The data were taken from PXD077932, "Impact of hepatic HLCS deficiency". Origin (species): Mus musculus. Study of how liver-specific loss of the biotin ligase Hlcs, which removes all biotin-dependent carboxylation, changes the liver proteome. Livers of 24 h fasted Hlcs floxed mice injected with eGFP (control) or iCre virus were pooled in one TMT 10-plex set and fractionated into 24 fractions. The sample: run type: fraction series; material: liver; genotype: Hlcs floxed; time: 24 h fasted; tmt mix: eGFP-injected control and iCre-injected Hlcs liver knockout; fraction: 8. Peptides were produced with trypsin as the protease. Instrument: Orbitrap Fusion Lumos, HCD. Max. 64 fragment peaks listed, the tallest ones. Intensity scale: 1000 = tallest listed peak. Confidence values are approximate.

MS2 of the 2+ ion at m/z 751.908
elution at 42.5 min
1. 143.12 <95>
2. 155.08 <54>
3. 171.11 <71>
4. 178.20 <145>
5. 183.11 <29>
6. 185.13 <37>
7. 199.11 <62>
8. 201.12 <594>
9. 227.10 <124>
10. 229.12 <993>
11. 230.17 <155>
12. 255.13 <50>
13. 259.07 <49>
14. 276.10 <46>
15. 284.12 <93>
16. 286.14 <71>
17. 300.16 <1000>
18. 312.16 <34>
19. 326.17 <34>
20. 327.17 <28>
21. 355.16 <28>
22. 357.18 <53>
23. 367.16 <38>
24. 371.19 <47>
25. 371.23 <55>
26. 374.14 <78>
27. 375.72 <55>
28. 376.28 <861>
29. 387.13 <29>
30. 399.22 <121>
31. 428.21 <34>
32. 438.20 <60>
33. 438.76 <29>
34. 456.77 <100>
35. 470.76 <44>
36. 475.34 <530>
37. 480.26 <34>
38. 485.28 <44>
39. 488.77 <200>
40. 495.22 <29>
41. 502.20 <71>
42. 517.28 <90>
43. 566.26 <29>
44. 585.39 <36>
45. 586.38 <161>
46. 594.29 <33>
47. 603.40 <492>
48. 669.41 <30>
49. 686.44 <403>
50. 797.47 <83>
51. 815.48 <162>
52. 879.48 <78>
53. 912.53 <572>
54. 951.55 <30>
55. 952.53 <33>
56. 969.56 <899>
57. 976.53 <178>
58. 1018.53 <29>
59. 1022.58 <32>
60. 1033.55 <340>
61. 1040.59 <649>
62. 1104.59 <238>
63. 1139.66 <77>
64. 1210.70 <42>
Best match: DLAVAGPEM[Oxidation]QVK[TMT6plex]
Estimated confidence: 99%
Modified residues: oxidation on M9 and a TMT 6/10/11-plex tag on K12; Bonds covered: 9 of 11; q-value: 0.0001; Taxon: Mus musculus; Neutral mass: 1501.801 Da; Stretches of unproven order: D1-L2, E8-M9
Peak labels: 376.28 y1 | 475.34 y2 | 603.40 y3 | 879.48 y5 | 976.53 y6 | 488.77 y6^2 | 1033.55 y7 | 517.28 y7^2 | 1104.59 y8 | 229.12 b2 | 300.16 b3 | 399.22 b4 | 585.39 y3-H2O | 586.38 y3-NH3 | 686.44 y4-CH4SO | 815.48 y5-CH4SO | 912.53 y6-CH4SO | 456.77 y6-CH4SO^2 | 480.26 y6-NH3^2 | 969.56 y7-CH4SO | 485.28 y7-CH4SO^2 | 1040.59 y8-CH4SO | 1139.66 y9-CH4SO | 1210.70 y10-CH4SO | 201.12 a2 | 371.23 a4 | 143.12 internal AV-CO | 155.08 internal GP | 171.11 internal AV | 185.13 internal LA | 199.11 internal PE-CO | 227.10 internal PE | 276.10 internal M[Oxidation]Q | 284.12 internal GPE | 355.16 internal AGPE | 374.14 internal PEM[Oxidation] | 502.20 internal PEM[Oxidation]Q | 230.17 intact tag